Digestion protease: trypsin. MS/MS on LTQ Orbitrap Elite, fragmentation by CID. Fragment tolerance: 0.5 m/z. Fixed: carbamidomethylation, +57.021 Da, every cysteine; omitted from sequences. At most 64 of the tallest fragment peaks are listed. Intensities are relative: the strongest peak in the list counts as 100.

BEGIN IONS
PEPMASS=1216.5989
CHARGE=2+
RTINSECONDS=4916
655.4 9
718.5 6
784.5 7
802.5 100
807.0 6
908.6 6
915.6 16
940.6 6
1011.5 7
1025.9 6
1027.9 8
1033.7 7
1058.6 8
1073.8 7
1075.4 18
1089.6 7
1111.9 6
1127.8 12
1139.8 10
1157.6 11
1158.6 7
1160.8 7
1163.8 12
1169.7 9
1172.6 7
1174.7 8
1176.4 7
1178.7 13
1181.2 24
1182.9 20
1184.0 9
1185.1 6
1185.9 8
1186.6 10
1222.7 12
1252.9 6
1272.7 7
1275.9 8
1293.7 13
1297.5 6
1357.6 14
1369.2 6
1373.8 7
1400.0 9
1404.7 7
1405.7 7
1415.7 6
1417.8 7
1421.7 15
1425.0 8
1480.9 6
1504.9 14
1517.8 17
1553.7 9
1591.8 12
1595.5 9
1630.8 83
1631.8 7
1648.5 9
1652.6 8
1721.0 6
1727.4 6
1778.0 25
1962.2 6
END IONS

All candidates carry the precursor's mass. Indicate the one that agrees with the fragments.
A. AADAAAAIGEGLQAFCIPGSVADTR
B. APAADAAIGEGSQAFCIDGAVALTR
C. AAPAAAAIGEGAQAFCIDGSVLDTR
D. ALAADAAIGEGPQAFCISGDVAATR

Selected: A, AADAAAAIGEGLQAFCIPGSVADTR.

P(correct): 99%
Peaks accounted for: 802.5 is y8 | 1630.8 is b17 | 1778.0 is y17 | 1181.2 is y24++ | 1075.4 is y10 | 1517.8 is b16 | 915.6 is y9 | 1421.7 is y13 | 1357.6 is b15 | 1293.7 is y12 | 1591.8 is y15 | 1222.7 is y11 | 1139.8 is b13 | 655.4 is b8 | 1058.6 is y10-NH3 | 1011.5 is b12 | 1631.8 is b17 13C | 1405.7 is y13-NH3 13C | 1404.7 is y13-NH3 | 784.5 is y8-H2O | 1962.2 is y19 | 1721.0 is y16